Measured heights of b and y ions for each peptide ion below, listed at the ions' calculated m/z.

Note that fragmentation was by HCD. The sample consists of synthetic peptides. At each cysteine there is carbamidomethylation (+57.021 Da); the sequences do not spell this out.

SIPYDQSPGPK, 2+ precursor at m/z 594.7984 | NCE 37
147.113 2 y1
201.123 10 b2
244.166 16 y2
301.187 10 y3
398.240 100 y4
446.214 1 y8^2+
485.272 23 y5
494.740 57 y9^2+
613.330 28 y6
728.357 90 y7
891.421 96 y8
988.473 40 y9

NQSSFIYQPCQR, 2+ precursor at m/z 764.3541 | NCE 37
175.119 19 y1
243.109 58 b2
303.178 9 y2
330.141 10 b3
417.173 2 b4
463.208 4 y3
560.261 100 y4
677.325 2 b6
688.320 26 y5
851.383 84 y6
964.467 43 y7
1111.535 26 y8
1198.567 27 y9
1285.599 43 y10

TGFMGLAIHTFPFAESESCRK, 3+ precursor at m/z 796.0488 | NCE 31
147.113 6 y1
159.076 17 b2
275.642 2 y4^2+
303.214 2 y2
306.145 100 b3
383.679 11 y6^2+
448.201 10 y7^2+
463.245 3 y3
483.719 7 y8^2+
494.207 7 b5
515.263 2 b10^2+
550.277 22 y4
557.253 2 y9^2+
588.797 2 b11^2+
605.780 39 y10^2+
607.291 10 b6
678.328 7 b7
679.319 27 y5
710.858 2 b13^2+
729.838 12 y12^2+
766.351 41 y6
791.412 3 b8
798.367 52 y13^2+
854.909 28 y14^2+
890.428 41 y15^2+
895.394 36 y7
928.471 8 b9
946.970 18 y16^2+
966.431 37 y8
975.481 91 y17^2+
1029.519 9 b10
1041.001 48 y18^2+
1113.499 14 y9
1114.535 16 y19^2+
1143.046 8 y20^2+
1176.587 12 b11
1210.552 70 y10
1357.620 21 y11
1458.668 19 y12

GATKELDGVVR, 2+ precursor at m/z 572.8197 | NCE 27
129.066 3 b2
175.119 30 y1
230.114 7 b3
274.187 10 y2
358.208 8 b4
430.277 53 y4
458.267 40 y8^2+
487.251 20 b5
508.790 58 y9^2+
544.309 8 y10^2+
545.304 28 y5
600.335 10 b6
658.388 55 y6
715.362 23 b7
787.431 100 y7
871.452 5 b9
915.526 20 y8
970.520 7 b10
1016.573 5 y9

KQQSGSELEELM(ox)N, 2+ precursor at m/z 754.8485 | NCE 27
133.061 9 y1
257.161 3 b2
280.096 100 y2
385.219 10 b3
393.180 33 y3
429.719 1 b8^2+
472.251 5 b4
494.241 9 b9^2+
522.223 8 y4
529.273 3 b5
558.762 31 b10^2+
615.304 18 b11^2+
616.305 6 b6
651.265 5 y5
688.822 13 b12^2+
745.348 15 b7
764.349 5 y6
858.432 25 b8
893.392 1 y7
987.474 29 b9
1116.517 46 b10
1124.478 2 y10
1229.601 36 b11
1376.636 2 b12